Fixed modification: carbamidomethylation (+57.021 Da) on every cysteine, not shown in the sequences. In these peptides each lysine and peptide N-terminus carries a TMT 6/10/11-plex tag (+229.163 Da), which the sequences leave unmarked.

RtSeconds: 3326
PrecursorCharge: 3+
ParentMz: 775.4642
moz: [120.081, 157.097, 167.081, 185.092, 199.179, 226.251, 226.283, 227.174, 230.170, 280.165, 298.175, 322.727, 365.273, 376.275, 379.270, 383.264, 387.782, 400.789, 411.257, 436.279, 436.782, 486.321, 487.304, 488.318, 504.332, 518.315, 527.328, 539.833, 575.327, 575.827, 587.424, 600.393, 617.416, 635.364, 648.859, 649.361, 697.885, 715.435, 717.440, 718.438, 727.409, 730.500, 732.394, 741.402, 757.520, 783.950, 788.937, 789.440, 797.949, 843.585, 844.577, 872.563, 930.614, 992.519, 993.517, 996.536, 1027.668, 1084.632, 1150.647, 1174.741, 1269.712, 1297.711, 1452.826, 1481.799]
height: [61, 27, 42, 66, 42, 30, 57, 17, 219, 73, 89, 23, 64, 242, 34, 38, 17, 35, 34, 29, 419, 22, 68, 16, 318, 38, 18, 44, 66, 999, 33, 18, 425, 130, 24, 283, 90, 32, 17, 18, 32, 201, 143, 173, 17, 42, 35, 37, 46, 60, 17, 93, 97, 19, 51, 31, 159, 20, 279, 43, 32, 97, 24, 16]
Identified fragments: b(6)++ (575.827) | y(3) (617.416) | b(4)++ (436.782) | y(2) (504.332) | b(7)++ (649.361) | b(6) (1150.647) | y(1) (376.275) | intact tag (230.170) | y(4) (730.500) | b(9)++ (741.402) | y(7) (1027.668) | b(9)-H2O++ (732.394) | b(7) (1297.711) | y(6) (930.614) | b(4) (872.563) | b(8)++ (697.885) | internal-PSL (298.175) | internal-PSL-H2O (280.165) | y(2)-NH3 (487.304) | internal-PS (185.092) | F immonium (120.081) | y(5) (843.585) | b(10)++ (797.949) | y(8) (1174.741) | internal-LI-CO (199.179) | internal-PS-H2O (167.081) | b(5)++ (518.315) | b(10)-H2O++ isotope (789.440) | b(10)-H2O++ (788.937) | b(3)++ (379.270) | internal-PSLI (411.257) | b(1) (587.424) | a(7) (1269.712) | internal-PS-CO (157.097) | y(10) (1452.826) | b(2)++ (322.727) | y(2)-H2O (486.321) | y(3)-NH3 (600.393) | internal-LI (227.174) | b(9) (1481.799)
Peptide: KGIDYDFPSLILQK
Reliability: confident
Formula: C101[13C]12H181N20[15N]3O28; Protein: MKI67 FHA domain-interacting nucleolar phosphoprotein (NIFK, Q9BYG3); Position in protein: 179-192; Organism: Homo sapiens; Order not fixed by the main ion series: none

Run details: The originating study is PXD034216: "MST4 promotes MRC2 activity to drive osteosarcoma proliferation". Species: Homo sapiens. Sample conditions: strain: SaOS-2; material: osteosarcoma cells; tmt mix: MST4 overexpression and empty vector control, three replicates each. The proteins were cleaved with trypsin. The instrument was Orbitrap Fusion, and the fragmentation method was HCD.